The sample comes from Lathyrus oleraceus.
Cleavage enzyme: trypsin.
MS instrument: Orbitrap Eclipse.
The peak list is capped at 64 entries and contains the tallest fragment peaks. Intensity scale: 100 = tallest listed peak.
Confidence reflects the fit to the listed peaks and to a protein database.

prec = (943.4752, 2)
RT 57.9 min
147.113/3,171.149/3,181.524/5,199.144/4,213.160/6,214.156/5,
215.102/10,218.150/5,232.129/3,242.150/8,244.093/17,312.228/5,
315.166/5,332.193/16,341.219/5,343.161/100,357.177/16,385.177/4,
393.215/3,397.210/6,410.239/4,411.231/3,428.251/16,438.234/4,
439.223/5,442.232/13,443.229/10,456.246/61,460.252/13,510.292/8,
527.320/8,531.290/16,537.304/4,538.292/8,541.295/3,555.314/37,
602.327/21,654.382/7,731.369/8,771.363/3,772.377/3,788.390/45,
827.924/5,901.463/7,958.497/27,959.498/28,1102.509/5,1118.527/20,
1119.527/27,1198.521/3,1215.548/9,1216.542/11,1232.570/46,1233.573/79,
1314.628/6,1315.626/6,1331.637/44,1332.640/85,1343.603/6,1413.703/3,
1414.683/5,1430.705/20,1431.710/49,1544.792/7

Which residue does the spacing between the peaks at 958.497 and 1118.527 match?
Gap: 160.030 | Match: cysteine (C) with carbamidomethylation | Residue mass: 160.031

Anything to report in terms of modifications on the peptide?
Yes, it has carbamidomethylation on C8.

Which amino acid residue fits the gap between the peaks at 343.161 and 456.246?
The peaks are 113.085 apart, matching leucine or isoleucine (L/I) with residue mass 113.084.

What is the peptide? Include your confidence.
  VDQIVVNC[Carbamidomethyl]GIGEAAQNAK (almost certain, 99%)

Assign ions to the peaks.
y1+	147.11
int(VV-CO)	171.15
int(VV)	199.14
int(IV)	213.16
int(QI-CO)	214.16
b2+	215.10
y2+	218.15
int(QI)	242.15
int(DQ)	244.09
int(IVV)	312.23
a3+	315.17
y3+	332.19
int(QIV)	341.22
b3+	343.16
int(DQI)	357.18
a4+	428.25
b4-H2O+	438.23
b4-NH3+	439.22
y9-H2O++	442.23
y4-NH3+	443.23
b4+	456.25
y4+	460.25
a5+	527.32
y5+	531.29
b5-H2O+	537.30
b5-NH3+	538.29
b5+	555.31
y6+	602.33
b6+	654.38
y7+	731.37
y8-NH3+	771.36
y8+	788.39
y10+	958.50
y10+ isotope	959.50
y11+	1118.53
y11+ isotope	1119.53
y12-NH3+	1215.55
y12-NH3+ isotope	1216.54
y12+	1232.57
y13+	1331.64
y14+	1430.71

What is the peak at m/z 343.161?
The peak at m/z 343.161 is b3+: the first 3 residues (VDQ), charge 1+.

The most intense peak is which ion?
Ion: b3+. m/z: 343.161. Corresponds to the first 3 residues (VDQ), charge 1+.

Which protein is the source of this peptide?
Large ribosomal subunit protein uL5c (KIW84_033537, A0A9D4XXV9, Pisum sativum), residues 94 to 111.